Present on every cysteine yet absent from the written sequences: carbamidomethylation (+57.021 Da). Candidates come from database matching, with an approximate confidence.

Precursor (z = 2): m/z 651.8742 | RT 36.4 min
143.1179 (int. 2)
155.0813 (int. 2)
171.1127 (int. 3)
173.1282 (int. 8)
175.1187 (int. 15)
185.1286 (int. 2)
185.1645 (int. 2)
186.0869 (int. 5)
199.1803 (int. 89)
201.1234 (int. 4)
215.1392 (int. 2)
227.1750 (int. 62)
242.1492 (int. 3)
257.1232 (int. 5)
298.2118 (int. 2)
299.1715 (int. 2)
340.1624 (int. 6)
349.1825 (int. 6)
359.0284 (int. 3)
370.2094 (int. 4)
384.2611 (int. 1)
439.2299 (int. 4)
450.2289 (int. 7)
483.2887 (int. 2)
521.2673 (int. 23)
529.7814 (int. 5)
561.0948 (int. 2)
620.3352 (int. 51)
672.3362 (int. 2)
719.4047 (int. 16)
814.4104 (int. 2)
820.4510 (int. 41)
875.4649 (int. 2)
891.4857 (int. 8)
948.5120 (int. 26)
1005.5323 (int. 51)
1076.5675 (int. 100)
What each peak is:
* 175.12 = y1 +R
* 349.18 = y3 +SS
* 450.23 = y4 +T
* 521.27 = y5 +A
* 620.34 = y6 +V
* 719.40 = y7 +V
* 820.45 = y8 +T
* 891.49 = y9 +A
* 948.51 = y10 +G
* 1005.53 = y11 +G
* 1076.57 = y12 +A
* 227.18 = b2 +LL
* 298.21 = b3 +A
* 483.29 = b6 +GGA
* 529.78 = y12-H2O²⁺
* 199.18 = a2
* 143.12 = internal-VA-CO
* 171.11 = internal-VA
* 173.13 = internal-TV-CO
* 185.13 = internal-LA
* 186.09 = internal-AGG
* 201.12 = internal-TV
* 242.15 = internal-LAG
* 257.12 = internal-AGGA
* 299.17 = internal-LAGG
Proposed peptide: LLAGGATVVATSSR (firm)
Chemical formula: C55H99N17O19
Error: +2.7 ppm
Explained intensity: 94%
Cleavages seen: 11 of 13
Observed mass: 1301.734 Da

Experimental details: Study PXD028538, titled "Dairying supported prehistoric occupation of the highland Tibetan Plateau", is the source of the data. Recorded for this sample: extract: SP3 protein extraction, tryptic peptides. Digestion protease: trypsin. What were the spectra measured on? Q Exactive.